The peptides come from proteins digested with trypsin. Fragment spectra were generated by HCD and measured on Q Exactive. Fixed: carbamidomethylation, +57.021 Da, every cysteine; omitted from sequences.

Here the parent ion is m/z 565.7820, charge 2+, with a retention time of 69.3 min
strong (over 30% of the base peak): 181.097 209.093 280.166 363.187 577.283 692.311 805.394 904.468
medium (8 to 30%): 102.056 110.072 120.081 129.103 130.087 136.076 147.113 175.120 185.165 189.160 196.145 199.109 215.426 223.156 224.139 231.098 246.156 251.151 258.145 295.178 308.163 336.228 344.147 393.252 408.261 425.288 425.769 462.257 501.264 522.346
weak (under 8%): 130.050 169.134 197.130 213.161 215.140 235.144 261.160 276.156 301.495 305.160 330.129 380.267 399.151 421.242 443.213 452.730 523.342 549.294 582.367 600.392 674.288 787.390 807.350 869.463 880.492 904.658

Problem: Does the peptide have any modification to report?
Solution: None.

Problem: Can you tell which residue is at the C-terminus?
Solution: Lysine, symbol K.

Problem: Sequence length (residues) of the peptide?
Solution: 10 residues in total.

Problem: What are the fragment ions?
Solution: a(1) = 102.06; y(1)-18 = 129.10; y(1)-17 = 130.09; y(1) = 147.11; int. PV-28 = 169.13; int. VL-28 = 185.17; int. PV = 197.13; a(2) = 199.11; b(2)-18 = 209.09; int. VL = 213.16; y(2)-18 = 258.15; y(2) = 276.16; b(3)-18 = 308.16; int. DDV = 330.13; int. LDD = 344.15; y(3) = 363.19; b(4)-18 = 421.24; int. VLDD = 443.21; y(8)^2+ = 452.73; y(4) = 462.26; y(9)^2+ = 501.26; y(5) = 577.28; y(6) = 692.31; y(7)-18 = 787.39; y(7) = 805.39; y(8) = 904.47

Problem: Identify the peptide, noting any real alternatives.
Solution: EPVLDDVSEK - 99%

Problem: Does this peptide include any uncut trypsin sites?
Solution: There are none.

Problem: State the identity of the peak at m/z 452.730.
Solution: At m/z 452.730: y(8)^2+, corresponding to the last 8 residues (VLDDVSEK), charge 2+.